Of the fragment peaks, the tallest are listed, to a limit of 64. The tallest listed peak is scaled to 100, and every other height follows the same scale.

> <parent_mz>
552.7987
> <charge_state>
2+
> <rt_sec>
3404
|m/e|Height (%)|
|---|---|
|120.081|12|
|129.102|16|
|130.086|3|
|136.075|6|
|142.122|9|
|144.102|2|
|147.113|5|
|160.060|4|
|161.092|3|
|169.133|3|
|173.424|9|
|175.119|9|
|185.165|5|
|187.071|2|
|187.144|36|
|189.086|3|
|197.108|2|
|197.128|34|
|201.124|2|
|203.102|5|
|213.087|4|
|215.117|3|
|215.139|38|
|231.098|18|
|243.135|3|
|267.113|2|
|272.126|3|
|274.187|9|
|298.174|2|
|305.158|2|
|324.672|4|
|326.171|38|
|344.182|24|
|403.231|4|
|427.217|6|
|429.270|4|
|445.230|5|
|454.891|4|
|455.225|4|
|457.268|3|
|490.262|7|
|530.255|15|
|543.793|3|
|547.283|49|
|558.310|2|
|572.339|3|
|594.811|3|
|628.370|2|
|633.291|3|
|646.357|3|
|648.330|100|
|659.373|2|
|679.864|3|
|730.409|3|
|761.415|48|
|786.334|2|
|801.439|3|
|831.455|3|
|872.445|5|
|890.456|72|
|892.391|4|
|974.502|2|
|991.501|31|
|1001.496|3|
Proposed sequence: ITEITGSEVR (99%)
PTMs: none
Molecular formula: C46H81N13O18
Theoretical neutral mass: 1103.5823 Da
Precursor mass error: +0.5 ppm
Backbone bonds with an ion: 9 of 9
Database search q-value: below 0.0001
Species: [Clostridium] asparagiforme
Neutral mass: 1103.583 Da
Residues the ladder does not order: none
Assignments: [(175.12, "y1"), (187.14, "a2"), (197.13, "b2-H2O"), (203.10, "int TE-CO"), (213.09, "int TE-H2O"), (215.14, "b2"), (231.10, "int TE"), (243.14, "int EI"), (274.19, "y2"), (324.67, "y6^2"), (326.17, "b3-H2O"), (344.18, "b3"), (403.23, "y3"), (429.27, "a4"), (445.23, "int TEIT"), (457.27, "b4"), (490.26, "y4"), (530.26, "y5-NH3"), (543.79, "p-H2O^2"), (547.28, "y5"), (558.31, "b5"), (648.33, "y6"), (761.42, "y7"), (872.45, "y8-H2O"), (890.46, "y8"), (991.50, "y9")]

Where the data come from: Recorded for this sample: material: cell lysate; treatment: vehicle (DMSO); time: 4 h. Protease used: trypsin. The measurements were made on Orbitrap Fusion.